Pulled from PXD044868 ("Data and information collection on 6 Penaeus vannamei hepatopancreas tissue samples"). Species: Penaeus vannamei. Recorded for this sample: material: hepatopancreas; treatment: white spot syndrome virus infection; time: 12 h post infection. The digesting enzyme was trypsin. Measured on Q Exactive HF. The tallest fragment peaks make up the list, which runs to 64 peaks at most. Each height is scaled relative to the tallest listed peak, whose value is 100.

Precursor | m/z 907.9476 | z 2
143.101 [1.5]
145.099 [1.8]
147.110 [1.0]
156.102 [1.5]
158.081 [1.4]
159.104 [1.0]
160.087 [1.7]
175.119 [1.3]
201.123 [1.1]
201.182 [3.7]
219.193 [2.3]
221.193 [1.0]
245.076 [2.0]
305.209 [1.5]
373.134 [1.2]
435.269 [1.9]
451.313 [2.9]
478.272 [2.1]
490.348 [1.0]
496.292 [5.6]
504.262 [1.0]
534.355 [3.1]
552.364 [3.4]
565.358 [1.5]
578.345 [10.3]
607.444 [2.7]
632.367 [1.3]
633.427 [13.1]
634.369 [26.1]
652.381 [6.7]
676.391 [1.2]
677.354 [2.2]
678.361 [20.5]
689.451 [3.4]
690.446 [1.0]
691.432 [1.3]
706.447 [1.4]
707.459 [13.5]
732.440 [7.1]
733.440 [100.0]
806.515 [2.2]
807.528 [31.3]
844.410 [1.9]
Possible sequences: {"EVDEQMYNIQNK(+304.21)": "50%"}
Ions assigned: 451.313 -> y1, 565.358 -> y2, 806.515 -> y4, 676.391 -> y3-NH3, 201.123 -> a2